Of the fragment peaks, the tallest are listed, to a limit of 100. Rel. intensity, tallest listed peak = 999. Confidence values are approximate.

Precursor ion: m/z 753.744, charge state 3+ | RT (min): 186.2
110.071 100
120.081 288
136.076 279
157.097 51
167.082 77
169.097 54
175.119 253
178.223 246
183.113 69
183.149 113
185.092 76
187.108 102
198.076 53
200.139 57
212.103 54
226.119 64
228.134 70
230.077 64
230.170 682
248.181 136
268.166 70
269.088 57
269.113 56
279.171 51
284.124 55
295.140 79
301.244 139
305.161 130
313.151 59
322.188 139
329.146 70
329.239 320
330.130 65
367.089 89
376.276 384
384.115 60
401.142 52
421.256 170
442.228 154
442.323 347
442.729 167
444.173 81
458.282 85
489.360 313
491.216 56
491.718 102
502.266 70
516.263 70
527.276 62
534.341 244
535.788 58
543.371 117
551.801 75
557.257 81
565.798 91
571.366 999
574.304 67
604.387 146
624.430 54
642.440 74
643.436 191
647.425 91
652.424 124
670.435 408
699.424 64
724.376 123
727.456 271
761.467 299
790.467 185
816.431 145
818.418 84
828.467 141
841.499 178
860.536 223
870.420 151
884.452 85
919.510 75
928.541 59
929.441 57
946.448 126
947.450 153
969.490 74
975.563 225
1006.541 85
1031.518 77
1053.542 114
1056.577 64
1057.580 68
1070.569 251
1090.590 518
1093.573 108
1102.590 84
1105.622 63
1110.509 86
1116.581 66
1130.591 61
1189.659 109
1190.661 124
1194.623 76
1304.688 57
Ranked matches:
  (+229.16)-VIEVGNNDVDDVNIIVFR | 99%
Share of listed intensity explained: 54%
Bonds covered: 17 of 17
Source protein: BOS complex subunit NOMO1 (Nomo1, Q6GQT9)
Protein positions: 1027-1044
Protein's organism: Mus musculus
Measured neutral mass: 2258.210 Da
Annotated peaks: b_3 571.366, cleaved tag 230.170, y_9 1090.590, b_4 670.435, b_2 442.323, b_1 329.239, y_6 761.467, imm F 120.081, b_5 727.456, y_1 175.119, b_8 1070.569, y_4 534.341, y_8 975.563, y_7 860.536, b_6 841.499, y_3 421.256, int DVNI 442.228, a_1 301.244, y_2 322.188, y_2-NH3 305.161, y_10 isotope 1190.661, b_4-H2O 652.424, a_3 543.371, b_8-NH3 1053.542, y_10 1189.659, y_5 647.425, int NDVD 444.173, a_4 642.440, int NDV 329.146, int NI 228.134, int DVD 330.130, int ND 230.077, int NI-CO 200.139, y_11 1304.688, int GNND 401.142, int VG 157.097

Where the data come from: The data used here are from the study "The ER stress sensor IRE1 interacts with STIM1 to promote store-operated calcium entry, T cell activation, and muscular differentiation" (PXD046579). The sample was prepared from Mus musculus. Conditions of this sample: strain: mouse embryonic fibroblasts; material: cells; medium: 25 mM glucose medium; extract: Fe-NTA phosphopeptide enrichment; mixed genotypes: IRE1 knockout and IRE1 knockout with IRE1-HA re-expression. Cleaved with trypsin. Spectra from Orbitrap Fusion Lumos, fragmentation method HCD.